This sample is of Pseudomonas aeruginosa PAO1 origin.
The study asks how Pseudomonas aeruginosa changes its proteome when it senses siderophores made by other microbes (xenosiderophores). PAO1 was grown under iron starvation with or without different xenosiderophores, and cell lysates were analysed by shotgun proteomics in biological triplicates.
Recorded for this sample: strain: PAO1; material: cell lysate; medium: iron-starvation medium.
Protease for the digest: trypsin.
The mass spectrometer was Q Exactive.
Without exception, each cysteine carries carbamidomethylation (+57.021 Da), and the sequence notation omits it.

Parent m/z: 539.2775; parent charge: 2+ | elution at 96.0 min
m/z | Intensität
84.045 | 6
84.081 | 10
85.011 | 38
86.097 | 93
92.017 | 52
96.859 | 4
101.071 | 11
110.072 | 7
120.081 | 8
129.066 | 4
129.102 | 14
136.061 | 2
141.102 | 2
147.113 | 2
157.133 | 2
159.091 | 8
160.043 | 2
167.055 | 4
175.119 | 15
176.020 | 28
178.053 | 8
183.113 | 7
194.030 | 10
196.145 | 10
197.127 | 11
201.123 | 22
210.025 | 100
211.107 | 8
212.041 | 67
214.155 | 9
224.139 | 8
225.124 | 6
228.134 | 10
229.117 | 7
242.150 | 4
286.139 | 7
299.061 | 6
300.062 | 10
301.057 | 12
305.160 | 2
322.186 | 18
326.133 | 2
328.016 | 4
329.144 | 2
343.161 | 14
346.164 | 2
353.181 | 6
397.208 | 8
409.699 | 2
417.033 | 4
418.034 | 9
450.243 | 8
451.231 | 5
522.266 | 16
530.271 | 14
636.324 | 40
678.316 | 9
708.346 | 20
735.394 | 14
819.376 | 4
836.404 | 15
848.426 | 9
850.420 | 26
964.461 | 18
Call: INDVWQFR 99%
Modifications: none
Theoretical neutral mass: 1076.5403 Da
Precursor error: +0.1 ppm
Matched intensity: 35%
Protein match: Metal-pseudopaline receptor CntO (fiuA, Q9I648)
Annotation:
  84.05 immonium Q-NH3
  86.10 immonium L/I
  101.07 immonium Q
  120.08 immonium F
  159.09 immonium W
  175.12 y1
  211.11 b2-NH3
  228.13 b2
  305.16 y2-NH3
  322.19 y2
  326.13 b3-NH3
  329.14 int(NDV)
  343.16 b3
  450.24 y3
  530.27 precursor-H2O++
  636.32 y4
  735.39 y5
  850.42 y6
  964.46 y7